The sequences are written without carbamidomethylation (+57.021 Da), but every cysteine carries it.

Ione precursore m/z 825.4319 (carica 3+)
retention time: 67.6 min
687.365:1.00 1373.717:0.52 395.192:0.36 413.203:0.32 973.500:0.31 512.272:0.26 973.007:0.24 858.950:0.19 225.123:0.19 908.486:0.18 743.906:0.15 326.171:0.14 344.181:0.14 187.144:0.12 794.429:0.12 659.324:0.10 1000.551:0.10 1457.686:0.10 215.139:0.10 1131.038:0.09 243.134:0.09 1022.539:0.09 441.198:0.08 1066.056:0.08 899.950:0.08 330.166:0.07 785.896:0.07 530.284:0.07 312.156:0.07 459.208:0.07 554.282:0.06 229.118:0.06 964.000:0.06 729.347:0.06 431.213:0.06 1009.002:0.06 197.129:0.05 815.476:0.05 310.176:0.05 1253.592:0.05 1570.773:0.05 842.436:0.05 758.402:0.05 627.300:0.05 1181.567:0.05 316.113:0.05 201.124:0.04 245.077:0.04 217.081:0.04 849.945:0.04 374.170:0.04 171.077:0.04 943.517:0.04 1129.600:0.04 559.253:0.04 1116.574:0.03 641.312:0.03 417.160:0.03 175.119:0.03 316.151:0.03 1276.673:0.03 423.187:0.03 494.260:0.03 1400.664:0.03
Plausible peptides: {"(ac)-SLTSVEVETIPFEGQKPGTSGLR": "99%"}
PTMs: acetylation on the N-terminus; Elemental formula: C108H176N28O38; Theoretical neutral mass: 2473.2700 Da; Precursor error: +1.5 ppm; Share of listed intensity explained: 60%; From protein: phosphoglucomutase (alpha-D-glucose-1,6-bisphosphate-dependent) (PSYICH_LOCUS15297, A0A9P0GIZ6); Organism: Psylliodes chrysocephalus; Observed mass: 2473.274 Da; Order not shown by the fragments: S1-L2, G14-Q15, K16-L22
Peak assignments: y1 at 175.119, VE-CO internal at 201.124, a2 at 215.139, b2-H2O at 225.123, VE internal at 229.118, b2 at 243.134, VET-H2O internal at 312.156, SVE internal at 316.151, b3-H2O at 326.171, VET internal at 330.166, b3 at 344.181, PFE internal at 374.170, b4-H2O at 413.203, b4 at 431.213, EVET internal at 459.208, b5-H2O at 512.272, b5 at 530.284, PFEGQ internal at 559.253, b6-H2O at 641.312, b6 at 659.324, y14++ at 743.906, b7 at 758.402, y15++ at 794.429, y8 at 815.476, y16-H2O++ at 849.945, y16++ at 858.950, y17++ at 908.486, y18-H2O++ at 964.000, y18++ at 973.007, y18++ iso1 at 973.500, y10 at 1000.551, y19++ at 1022.539, y20++ at 1066.056, y21++ at 1116.574, y11 at 1129.600, y12 at 1276.673, y13 at 1373.717

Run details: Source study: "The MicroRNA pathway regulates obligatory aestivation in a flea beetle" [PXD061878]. Sample origin: Psylliodes chrysocephalus. The sample: material: whole body, adult females (pool of 4). Protein digestion was performed with trypsin. MS instrument: Q Exactive | fragmentation: HCD.